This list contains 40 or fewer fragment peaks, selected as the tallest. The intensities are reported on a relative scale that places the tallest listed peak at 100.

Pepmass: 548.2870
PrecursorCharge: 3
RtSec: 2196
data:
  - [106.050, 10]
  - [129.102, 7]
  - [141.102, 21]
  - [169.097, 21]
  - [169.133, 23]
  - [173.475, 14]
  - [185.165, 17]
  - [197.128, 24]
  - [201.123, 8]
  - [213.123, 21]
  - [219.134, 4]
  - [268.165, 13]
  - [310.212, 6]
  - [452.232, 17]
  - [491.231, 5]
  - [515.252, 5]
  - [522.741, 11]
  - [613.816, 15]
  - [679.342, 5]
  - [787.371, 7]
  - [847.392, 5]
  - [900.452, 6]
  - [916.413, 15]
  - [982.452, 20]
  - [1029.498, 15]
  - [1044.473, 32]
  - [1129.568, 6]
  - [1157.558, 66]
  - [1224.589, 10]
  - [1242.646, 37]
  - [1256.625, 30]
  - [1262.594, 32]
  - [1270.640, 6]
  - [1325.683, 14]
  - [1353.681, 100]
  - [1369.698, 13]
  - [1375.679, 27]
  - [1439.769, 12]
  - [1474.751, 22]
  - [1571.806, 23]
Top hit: APVISAEKAYHEQLS
Est. probability: 0.99
Elemental formula: C73H115N19O24 | Error: +1.8 ppm | Cleavages seen: 7 of 14 | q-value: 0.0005 | Precursor neutral mass: 1641.839 Da | Order not shown by the fragments: S5-K8, A9-Q13
Explained peaks:
1157.56,y10-H2O
1262.59,y11
1375.68,y12
1571.81,y14
1474.75,y13
169.10,b2
141.10,a2
268.17,b3
106.05,y1
201.12,y2-H2O
310.21,internal-PVI
847.39,y7
679.34,y12-H2O++
219.13,y2

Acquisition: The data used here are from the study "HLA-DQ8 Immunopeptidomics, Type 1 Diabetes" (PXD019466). Sample from Homo sapiens. The sample: material: B lymphoblastoid cells (EBV-transformed), HLA-DQ8 immunopurified peptides; extract: anti-HLA-DQ immunoaffinity, acid elution. No enzymatic digestion preceded the measurement of these peptides. Run on Orbitrap Fusion.